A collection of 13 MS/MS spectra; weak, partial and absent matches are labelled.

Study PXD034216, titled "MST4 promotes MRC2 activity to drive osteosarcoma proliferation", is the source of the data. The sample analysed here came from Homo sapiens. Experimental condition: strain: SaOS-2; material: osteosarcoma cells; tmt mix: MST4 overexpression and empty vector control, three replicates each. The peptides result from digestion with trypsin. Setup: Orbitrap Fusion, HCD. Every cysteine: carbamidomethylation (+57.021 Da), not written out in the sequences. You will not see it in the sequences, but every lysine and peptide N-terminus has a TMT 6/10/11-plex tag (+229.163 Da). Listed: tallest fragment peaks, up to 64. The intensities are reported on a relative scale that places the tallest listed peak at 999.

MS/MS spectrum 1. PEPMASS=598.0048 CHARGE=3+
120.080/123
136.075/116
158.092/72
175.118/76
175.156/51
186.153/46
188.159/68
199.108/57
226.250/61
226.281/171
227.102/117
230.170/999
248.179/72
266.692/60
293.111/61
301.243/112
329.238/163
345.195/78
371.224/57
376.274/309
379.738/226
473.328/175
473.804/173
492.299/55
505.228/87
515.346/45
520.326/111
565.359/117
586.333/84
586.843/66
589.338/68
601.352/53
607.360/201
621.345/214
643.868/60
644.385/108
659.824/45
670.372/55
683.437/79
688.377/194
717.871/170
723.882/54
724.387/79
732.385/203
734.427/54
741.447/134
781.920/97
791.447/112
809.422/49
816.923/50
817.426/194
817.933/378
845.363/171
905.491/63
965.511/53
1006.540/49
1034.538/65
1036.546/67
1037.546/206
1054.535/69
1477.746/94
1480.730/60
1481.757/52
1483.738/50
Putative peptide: VYELGNEPERK - very strong, 99%
Explained intensity: 42%
Bond coverage: 9 of 10
Explained peaks: 376.274 y1, 266.692 y2++, 379.738 y4++, 586.333 y8++, 732.385 y10++, 329.238 b1, 492.299 b2, 621.345 b3, 734.427 b4, 791.447 b5, 905.491 b6, 1034.538 b7, 515.346 y2-NH3, 644.385 y3-NH3, 741.447 y4-NH3, 371.224 y4-NH3++, 301.243 a1, 1006.540 a7, 136.075 immonium Y, 230.170 whole tag

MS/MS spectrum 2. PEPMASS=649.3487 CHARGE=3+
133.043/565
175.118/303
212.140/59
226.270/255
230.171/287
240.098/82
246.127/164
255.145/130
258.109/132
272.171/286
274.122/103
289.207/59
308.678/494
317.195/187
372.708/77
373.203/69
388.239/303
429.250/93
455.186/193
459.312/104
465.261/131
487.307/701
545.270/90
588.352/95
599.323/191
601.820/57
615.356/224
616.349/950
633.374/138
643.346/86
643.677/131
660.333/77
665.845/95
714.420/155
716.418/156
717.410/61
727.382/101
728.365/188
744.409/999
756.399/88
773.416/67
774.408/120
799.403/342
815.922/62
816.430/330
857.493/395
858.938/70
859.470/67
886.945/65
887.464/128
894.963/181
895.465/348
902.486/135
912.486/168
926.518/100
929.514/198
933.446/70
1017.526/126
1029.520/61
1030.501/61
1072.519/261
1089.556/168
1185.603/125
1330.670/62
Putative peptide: SAVEQLCLAESTRPR - very strong, 99%
Explained intensity: 75%
Bond coverage: 11 of 14
Explained peaks: 175.118 y1, 272.171 y2, 308.678 y5++, 373.203 y6++, 816.430 y7, 929.514 y8, 465.261 y8++, 1089.556 y9, 545.270 y9++, 601.820 y10++, 665.845 y11++, 388.239 b2, 487.307 b3, 616.349 b4, 744.409 b5, 857.493 b6, 1017.526 b7, 1330.670 b10, 255.145 y2-NH3, 599.323 y5-NH3, 728.365 y6-NH3, 799.403 y7-NH3, 912.486 y8-NH3, 1072.519 y9-NH3, 1185.603 y10-NH3, 727.382 b5-NH3, 289.207 a1, 459.312 a3, 588.352 a4, 716.418 a5, 643.346 precursor-H2O+++, 643.677 precursor-NH3+++, 240.098 EQ-H2O internal, 246.127 LC-CO internal, 258.109 EQ internal, 274.122 LC internal, 133.043 immonium C(cam), 230.171 whole tag

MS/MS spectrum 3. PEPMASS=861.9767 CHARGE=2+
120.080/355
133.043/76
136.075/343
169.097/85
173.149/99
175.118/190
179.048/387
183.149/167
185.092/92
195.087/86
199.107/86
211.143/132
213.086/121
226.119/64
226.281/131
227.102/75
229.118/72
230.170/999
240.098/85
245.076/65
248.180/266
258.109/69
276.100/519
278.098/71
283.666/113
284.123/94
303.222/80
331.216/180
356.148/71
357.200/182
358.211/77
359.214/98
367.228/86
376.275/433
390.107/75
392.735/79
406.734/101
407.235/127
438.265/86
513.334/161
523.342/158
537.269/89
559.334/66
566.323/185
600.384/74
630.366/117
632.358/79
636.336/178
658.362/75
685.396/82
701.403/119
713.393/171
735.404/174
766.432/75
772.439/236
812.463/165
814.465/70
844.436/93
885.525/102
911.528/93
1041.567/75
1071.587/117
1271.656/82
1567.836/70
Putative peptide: TPTEWIQDFK - very strong, 99%
Explained intensity: 27%
Bond coverage: 6 of 9
Explained peaks: 376.275 y1, 523.342 y2, 766.432 y4, 331.216 b1, 658.362 b4, 844.436 b5, 303.222 a1, 630.366 a4, 120.080 immonium F, 230.170 whole tag

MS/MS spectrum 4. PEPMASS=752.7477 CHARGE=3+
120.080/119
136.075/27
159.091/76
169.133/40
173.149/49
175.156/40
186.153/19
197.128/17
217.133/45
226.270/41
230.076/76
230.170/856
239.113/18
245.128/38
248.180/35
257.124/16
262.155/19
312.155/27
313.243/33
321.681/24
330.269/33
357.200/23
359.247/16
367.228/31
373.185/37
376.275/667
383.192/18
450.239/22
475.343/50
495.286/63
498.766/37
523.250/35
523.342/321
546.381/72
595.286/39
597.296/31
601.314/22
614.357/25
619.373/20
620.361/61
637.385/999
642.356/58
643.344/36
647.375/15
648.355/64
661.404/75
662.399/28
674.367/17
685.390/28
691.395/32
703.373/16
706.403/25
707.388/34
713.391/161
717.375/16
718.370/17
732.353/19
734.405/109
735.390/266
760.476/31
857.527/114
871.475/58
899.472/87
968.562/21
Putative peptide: HQFAWPFQQPVDAVK - very strong, 99%
Explained intensity: 50%
Bond coverage: 12 of 14
Explained peaks: 376.275 y1, 475.343 y2, 546.381 y3, 661.404 y4, 760.476 y5, 857.527 y6, 367.228 b1, 495.286 b2, 642.356 b3, 321.681 b3++, 713.391 b4, 357.200 b4++, 899.472 b5, 450.239 b5++, 498.766 b6++, 359.247 y1-NH3, 968.562 y7-NH3, 614.357 a3, 871.475 a5, 312.155 PVD internal, 373.185 PFQ internal, 383.192 PVDA internal, 120.080 immonium F, 159.091 immonium W, 230.170 whole tag

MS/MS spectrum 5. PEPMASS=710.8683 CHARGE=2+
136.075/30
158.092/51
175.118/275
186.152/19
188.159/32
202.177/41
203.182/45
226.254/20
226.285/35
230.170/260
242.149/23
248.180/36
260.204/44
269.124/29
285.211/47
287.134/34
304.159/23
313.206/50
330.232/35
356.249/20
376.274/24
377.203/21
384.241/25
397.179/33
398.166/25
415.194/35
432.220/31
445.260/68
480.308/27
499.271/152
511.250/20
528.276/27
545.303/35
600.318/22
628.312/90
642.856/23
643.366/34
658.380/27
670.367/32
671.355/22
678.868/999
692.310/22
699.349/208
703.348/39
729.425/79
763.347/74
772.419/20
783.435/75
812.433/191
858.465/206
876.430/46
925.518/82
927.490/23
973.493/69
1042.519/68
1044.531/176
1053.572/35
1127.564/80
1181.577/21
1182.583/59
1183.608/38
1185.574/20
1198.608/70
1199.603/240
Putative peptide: M(+15.99)ADEAILQER - very strong, 99%
Explained intensity: 67%
Bond coverage: 9 of 9
Explained peaks: 175.118 y1, 304.159 y2, 432.220 y3, 545.303 y4, 658.380 y5, 729.425 y6, 858.465 y7, 973.493 y8, 1044.531 y9, 377.203 b1, 692.310 b4, 763.347 b5, 876.430 b6, 158.092 y1-NH3, 287.134 y2-NH3, 415.194 y3-NH3, 528.276 y4-NH3, 384.241 b2-CH4SO, 499.271 b3-CH4SO, 628.312 b4-CH4SO, 699.349 b5-CH4SO, 812.433 b6-CH4SO, 925.518 b7-CH4SO, 1053.572 b8-CH4SO, 678.868 precursor-CH4SO++, 230.170 whole tag

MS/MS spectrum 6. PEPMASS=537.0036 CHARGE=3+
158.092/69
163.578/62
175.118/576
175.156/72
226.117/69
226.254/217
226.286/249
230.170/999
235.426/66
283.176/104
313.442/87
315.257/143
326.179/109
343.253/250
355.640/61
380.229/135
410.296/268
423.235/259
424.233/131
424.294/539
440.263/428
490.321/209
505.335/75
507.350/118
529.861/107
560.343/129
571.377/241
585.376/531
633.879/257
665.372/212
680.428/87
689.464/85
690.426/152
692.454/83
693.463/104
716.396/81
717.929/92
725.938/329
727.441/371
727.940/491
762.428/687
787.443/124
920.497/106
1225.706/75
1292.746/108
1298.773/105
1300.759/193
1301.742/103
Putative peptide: LFKPPQPPAR - very strong, 99%
Explained intensity: 55%
Bond coverage: 6 of 9
Explained peaks: 175.118 y1, 440.263 y4, 665.372 y6, 762.428 y7, 560.343 y8++, 633.879 y9++, 343.253 b1, 490.321 b2, 424.294 b3++, 585.376 b6++, 158.092 y1-NH3, 326.179 y3-NH3, 423.235 y4-NH3, 315.257 a1, 226.117 PQ internal, 505.335 FK internal, 680.428 KPPQ internal, 230.170 whole tag

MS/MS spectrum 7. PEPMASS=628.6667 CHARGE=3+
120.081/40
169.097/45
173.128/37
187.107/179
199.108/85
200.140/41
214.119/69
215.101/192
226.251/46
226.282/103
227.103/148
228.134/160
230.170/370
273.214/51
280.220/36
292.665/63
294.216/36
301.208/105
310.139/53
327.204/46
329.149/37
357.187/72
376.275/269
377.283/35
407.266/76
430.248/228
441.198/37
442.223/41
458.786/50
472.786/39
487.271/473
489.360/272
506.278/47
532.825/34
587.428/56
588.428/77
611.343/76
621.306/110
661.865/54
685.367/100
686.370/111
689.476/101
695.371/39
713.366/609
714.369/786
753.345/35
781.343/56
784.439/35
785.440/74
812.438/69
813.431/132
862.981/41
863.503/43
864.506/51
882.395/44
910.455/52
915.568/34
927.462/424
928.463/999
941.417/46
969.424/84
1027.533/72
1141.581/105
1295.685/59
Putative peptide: FEDCTSPETVIK - strong, 90%
Explained intensity: 19%
Bond coverage: 9 of 11
Explained peaks: 376.275 y1, 489.360 y2, 588.428 y3, 689.476 y4, 915.568 y6, 506.278 b2, 621.306 b3, 781.343 b4, 882.395 b5, 969.424 b6, 753.345 a4, 941.417 a6, 120.081 immonium F, 230.170 whole tag

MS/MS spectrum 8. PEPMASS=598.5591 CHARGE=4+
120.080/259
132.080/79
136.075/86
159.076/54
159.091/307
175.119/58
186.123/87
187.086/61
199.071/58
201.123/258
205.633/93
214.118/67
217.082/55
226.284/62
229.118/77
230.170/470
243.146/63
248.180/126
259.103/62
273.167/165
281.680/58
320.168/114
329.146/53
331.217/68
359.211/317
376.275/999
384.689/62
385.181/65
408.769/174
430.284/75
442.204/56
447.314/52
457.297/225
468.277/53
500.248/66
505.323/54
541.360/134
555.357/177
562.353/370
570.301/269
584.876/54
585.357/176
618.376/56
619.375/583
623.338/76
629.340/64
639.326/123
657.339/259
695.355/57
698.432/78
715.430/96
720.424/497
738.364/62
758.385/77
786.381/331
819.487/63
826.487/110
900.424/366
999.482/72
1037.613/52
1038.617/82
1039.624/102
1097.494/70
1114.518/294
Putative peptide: EPNSENVDISSGGGVTGWK - very strong, 99%
Explained intensity: 64%
Bond coverage: 10 of 18
Explained peaks: 376.275 y1, 562.353 y2, 281.680 y2++, 619.375 y3, 720.424 y4, 819.487 y5, 359.211 b1, 657.339 b4, 786.381 b5, 900.424 b6, 1114.518 b8, 273.167 y2-NH3++, 639.326 b4-H2O, 1097.494 b8-NH3, 331.217 a1, 629.340 a4, 758.385 a5, 159.076 TG internal, 186.123 NV-CO internal, 199.071 SE-H2O internal, 201.123 IS internal, 214.118 NV internal, 217.082 SE internal, 229.118 DI internal, 259.103 SGGG internal, 329.146 NVD internal, 159.091 immonium W, 230.170 whole tag

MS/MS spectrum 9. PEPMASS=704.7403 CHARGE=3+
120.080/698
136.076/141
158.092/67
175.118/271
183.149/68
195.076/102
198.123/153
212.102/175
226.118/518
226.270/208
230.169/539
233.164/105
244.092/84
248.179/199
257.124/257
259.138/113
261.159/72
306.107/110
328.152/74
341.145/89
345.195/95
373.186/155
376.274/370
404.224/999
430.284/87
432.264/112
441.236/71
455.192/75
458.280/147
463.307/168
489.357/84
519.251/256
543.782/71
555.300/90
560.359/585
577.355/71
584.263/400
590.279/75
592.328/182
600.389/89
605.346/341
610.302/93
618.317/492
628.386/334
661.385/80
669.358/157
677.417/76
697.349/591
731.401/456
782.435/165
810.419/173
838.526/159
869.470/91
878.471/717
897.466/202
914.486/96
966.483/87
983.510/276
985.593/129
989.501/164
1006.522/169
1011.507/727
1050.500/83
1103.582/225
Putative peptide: TTPVPLFPNENLPSK - very strong, 99%
Explained intensity: 22%
Bond coverage: 7 of 14
Explained peaks: 376.274 y1, 463.307 y2, 560.359 y3, 432.264 b2, 628.386 b4, 838.526 b6, 985.593 b7, 600.389 a4, 120.080 immonium F, 230.169 whole tag

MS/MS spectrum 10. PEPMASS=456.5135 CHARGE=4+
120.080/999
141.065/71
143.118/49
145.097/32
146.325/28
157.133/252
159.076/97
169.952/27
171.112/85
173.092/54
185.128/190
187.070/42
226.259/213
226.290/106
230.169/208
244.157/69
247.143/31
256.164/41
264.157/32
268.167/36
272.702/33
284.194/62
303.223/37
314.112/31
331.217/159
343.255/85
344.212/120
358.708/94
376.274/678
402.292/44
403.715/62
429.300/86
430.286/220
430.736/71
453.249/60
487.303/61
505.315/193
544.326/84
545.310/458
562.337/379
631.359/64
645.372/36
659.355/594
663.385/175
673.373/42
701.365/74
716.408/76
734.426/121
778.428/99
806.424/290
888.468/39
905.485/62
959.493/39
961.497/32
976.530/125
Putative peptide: TVDNFVALATGEK - very strong, 99%
Explained intensity: 85%
Bond coverage: 12 of 12
Explained peaks: 376.274 y1, 505.315 y2, 562.337 y3, 663.385 y4, 734.426 y5, 331.217 b1, 430.286 b2, 545.310 b3, 659.355 b4, 806.424 b5, 905.485 b6, 976.530 b7, 487.303 y2-H2O, 244.157 y2-H2O++, 544.326 y3-H2O, 645.372 y4-H2O, 716.408 y5-H2O, 358.708 y5-H2O++, 631.359 y10-NH3++, 888.468 b6-NH3, 959.493 b7-NH3, 303.223 a1, 402.292 a2, 778.428 a5, 141.065 TG-H2O internal, 143.118 VA-CO internal, 145.097 AT-CO internal, 157.133 AL-CO internal, 159.076 TG internal, 171.112 VA internal, 173.092 AT internal, 185.128 AL internal, 187.070 GE internal, 247.143 FV internal, 256.164 ALA internal, 284.194 VAL internal, 120.080 immonium F, 230.169 whole tag

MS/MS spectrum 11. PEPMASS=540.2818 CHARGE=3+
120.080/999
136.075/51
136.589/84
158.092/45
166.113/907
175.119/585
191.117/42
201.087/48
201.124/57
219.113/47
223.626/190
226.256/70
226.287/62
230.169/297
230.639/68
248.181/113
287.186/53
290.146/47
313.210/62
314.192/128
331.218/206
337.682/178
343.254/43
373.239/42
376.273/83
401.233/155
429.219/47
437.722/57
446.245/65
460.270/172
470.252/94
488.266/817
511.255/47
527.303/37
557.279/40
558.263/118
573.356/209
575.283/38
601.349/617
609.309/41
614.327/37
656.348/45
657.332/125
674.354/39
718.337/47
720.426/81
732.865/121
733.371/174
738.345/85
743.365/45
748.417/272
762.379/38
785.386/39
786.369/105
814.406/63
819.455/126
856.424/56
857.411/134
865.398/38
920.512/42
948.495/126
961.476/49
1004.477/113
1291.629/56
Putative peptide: DLESAEERRER - weak, 55% / something else - weak, 45%
Explained peaks: 175.119 y1, 460.270 y3, 230.639 y3++, 437.722 y6++, 674.354 b4, 158.092 y1-NH3, 857.411 y6-NH3, 429.219 y6-NH3++, 656.348 b4-H2O, 856.424 b6-H2O, 230.169 whole tag

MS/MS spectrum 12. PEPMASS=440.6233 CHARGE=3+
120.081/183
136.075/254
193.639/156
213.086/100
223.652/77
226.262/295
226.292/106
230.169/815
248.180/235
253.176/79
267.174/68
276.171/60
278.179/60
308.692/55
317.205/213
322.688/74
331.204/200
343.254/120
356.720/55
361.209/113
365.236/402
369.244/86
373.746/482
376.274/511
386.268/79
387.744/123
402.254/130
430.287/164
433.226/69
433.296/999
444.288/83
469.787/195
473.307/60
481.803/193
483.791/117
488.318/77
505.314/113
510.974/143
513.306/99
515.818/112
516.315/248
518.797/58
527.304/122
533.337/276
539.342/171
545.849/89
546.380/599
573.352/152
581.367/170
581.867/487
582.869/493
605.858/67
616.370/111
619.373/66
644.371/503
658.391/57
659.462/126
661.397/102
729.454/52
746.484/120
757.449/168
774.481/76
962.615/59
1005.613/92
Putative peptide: RFQILGK - very strong, 99%
Explained intensity: 46%
Bond coverage: 6 of 6
Explained peaks: 376.274 y1, 433.296 y2, 546.380 y3, 659.462 y4, 386.268 b1, 193.639 b1++, 533.337 b2, 267.174 b2++, 661.397 b3, 331.204 b3++, 774.481 b4, 387.744 b4++, 444.288 b5++, 516.315 b2-NH3, 644.371 b3-NH3, 322.688 b3-NH3++, 757.449 b4-NH3, 746.484 a4, 120.081 immonium F, 230.169 whole tag

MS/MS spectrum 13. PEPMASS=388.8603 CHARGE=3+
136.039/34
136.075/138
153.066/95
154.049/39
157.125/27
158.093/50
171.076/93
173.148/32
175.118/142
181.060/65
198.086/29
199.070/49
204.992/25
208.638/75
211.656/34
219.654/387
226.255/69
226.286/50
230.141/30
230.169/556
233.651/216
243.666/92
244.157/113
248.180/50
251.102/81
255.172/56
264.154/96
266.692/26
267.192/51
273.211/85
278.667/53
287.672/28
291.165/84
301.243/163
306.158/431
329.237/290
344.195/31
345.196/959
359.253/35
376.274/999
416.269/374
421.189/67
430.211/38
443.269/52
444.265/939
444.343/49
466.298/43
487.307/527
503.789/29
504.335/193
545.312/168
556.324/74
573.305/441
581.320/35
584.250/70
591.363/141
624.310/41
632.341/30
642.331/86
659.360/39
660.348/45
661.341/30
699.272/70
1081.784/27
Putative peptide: VHDYDMR - very strong, 99%
Explained intensity: 25%
Bond coverage: 6 of 6
Explained peaks: 175.118 y1, 306.158 y2, 421.189 y3, 584.250 y4, 699.272 y5, 329.237 b1, 466.298 b2, 233.651 b2++, 581.320 b3, 291.165 b3++, 430.211 b5++, 158.093 y1-NH3, 301.243 a1, 136.075 immonium Y, 230.169 whole tag